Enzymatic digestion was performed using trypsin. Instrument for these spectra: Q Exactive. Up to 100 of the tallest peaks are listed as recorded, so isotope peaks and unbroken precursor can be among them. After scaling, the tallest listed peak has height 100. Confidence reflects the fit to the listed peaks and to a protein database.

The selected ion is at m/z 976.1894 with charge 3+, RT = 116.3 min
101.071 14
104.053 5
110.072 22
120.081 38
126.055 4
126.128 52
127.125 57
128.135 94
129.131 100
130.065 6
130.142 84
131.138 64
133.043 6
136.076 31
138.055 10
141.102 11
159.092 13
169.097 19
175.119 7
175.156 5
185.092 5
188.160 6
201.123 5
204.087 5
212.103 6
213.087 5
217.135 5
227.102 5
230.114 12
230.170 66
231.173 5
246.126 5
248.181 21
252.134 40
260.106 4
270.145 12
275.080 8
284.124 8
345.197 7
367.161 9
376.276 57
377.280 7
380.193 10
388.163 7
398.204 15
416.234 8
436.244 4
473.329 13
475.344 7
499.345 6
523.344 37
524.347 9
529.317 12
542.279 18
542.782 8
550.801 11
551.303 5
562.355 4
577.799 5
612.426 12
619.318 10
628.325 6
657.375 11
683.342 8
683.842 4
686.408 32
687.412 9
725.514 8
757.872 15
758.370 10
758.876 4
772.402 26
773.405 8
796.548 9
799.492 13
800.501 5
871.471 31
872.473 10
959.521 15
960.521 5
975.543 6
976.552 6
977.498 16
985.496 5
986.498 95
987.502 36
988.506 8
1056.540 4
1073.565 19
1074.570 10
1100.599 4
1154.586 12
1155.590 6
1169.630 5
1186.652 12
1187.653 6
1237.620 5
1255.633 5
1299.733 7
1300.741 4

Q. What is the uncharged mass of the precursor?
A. First m/z − 1.00728, then × 3: 2925.546 Da.

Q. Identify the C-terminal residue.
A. K, that is, lysine.

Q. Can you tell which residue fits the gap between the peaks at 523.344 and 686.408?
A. The gap comes to 163.064. The residue that fits is tyrosine (Y), residue mass 163.063.

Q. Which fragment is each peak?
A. 376.276: y1 +K[+229.1629] | 523.344: y2 +F | 686.408: y3 +Y | 799.492: y4 +L | 959.521: y5 +C[+57.0215] | 1073.565: y6 +N | 1186.652: y7 +L | 1299.733: y8 +L | 345.197: b1 +[+229.1629]-D | 416.234: b2 +A | 529.317: b3 +L | 657.375: b4 +Q | 772.402: b5 +D | 871.471: b6 +V | 986.498: b7 +D | 1154.586: b9 +PA | 1255.633: b10 +T | 1056.540: y6-17 | 1169.630: y7-17 | 1237.620: b10-18 | 141.102: PA-28 internal | 169.097: PA internal | 185.092: DP-28 internal | 212.103: TQ-18 internal | 213.087: DP internal | 230.114: TQ internal | 252.134: PAT-18 internal | 260.106: QM internal | 270.145: PAT internal | 275.080: NC[+57.0215] internal | 284.124: DPA internal | 388.163: LNC[+57.0215] internal | 398.204: PATQ internal | 101.071: immonium Q | 104.053: immonium M | 120.081: immonium F | 133.043: immonium C(cam) | 136.076: immonium Y | 230.170: tag ion | 126.128: reporter | 127.125: reporter | 128.135: reporter | 129.131: reporter | 130.142: reporter | 131.138: reporter | 231.173: tag ion 13C | 377.280: y1 13C | 524.347: y2 13C | 687.412: y3 13C | 773.405: b5 13C | 800.501: y4 13C | 872.473: b6 13C | 960.521: y5 13C | 987.502: b7 13C | 988.506: b7 13C2 | 1074.570: y6 13C | 1155.590: b9 13C | 1187.653: y7 13C | 1300.741: y8 13C

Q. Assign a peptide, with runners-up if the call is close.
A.
1) [+229.1629]-DALQDVDPATQMLLLNC[+57.0215]LYFK[+229.1629] (confidence 0.99)

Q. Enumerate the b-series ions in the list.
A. b1, b2, b3, b4, b5, b6, b7, b9 and b10.

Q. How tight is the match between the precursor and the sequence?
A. The calculated m/z is 976.1868, so the error is +2.7 ppm.